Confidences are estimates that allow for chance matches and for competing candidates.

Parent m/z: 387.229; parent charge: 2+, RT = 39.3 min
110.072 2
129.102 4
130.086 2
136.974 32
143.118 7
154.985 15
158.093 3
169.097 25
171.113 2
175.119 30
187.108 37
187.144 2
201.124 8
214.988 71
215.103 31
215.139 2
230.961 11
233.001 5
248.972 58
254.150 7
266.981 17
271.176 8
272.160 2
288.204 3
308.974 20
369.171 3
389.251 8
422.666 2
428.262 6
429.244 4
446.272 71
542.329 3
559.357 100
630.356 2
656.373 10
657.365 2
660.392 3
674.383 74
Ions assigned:
m/z 143.12: int. LG-CO
m/z 158.09: y1-NH3
m/z 171.11: int. LG
m/z 175.12: y1
m/z 187.11: a2
m/z 187.14: int. TL-CO
m/z 215.10: b2
m/z 215.14: int. TL
m/z 254.15: int. LGT-H2O
m/z 271.18: y2-NH3
m/z 272.16: int. LGT
m/z 288.20: y2
m/z 389.25: y3
m/z 428.26: y4-H2O
m/z 429.24: y4-NH3
m/z 446.27: y4
m/z 542.33: y5-NH3
m/z 559.36: y5
m/z 656.37: y6-H2O
m/z 674.38: y6
First choice: VDLGTLR
Probability correct: 99%
Also possible: none
PTMs: none
Molecular formula: C33H60N10O11
Calculated mass: 772.4443 Da
Matched intensity: 59%
Cleavages seen: 6 of 6
Precursor neutral mass: 772.443 Da
Residues whose order the peaks leave open: none

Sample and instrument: Sample species: Homo sapiens. Conditions of this sample: run type: fraction series; material: kidney cortex biopsy, pooled; fraction: gel slice 15. The enzyme used for digestion was trypsin. The data come from Q Exactive HF.